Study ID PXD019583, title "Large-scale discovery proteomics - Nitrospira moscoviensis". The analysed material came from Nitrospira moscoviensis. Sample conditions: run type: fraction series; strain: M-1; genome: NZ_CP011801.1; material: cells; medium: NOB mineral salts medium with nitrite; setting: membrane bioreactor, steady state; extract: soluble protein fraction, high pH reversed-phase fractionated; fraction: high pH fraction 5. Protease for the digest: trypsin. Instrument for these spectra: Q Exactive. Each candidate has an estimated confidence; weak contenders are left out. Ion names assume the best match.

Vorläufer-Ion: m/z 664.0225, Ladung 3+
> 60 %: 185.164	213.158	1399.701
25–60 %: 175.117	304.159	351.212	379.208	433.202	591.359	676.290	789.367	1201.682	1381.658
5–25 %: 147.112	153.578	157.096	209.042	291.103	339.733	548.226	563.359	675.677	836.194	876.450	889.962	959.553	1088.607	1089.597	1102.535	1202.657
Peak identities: 185.164 (a_2), 1399.701 (y_12), 213.158 (b_2), 175.117 (y_1), 676.290 (y_5), 789.367 (y_6), 591.359 (b_6), 304.159 (y_2), 379.208 (internal IGAH), 1201.682 (b_12), 433.202 (y_3), 1088.607 (b_11), 548.226 (y_4), 1102.535 (y_9), 959.553 (b_10), 563.359 (a_6)
Matches:
  IVIGAHPTVAELLQDEER	0.99
PTMs: none | Elemental formula: C87H144N24O29 | Theoretical neutral mass: 1989.0531 Da | Precursor mass error: -3.7 ppm | Intensity explained: 69% | Bond coverage: 11 of 17 | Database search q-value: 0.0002 | Species: Nitrospira moscoviensis | Order taken from the database: I1-V2, I3-H6, P7-V9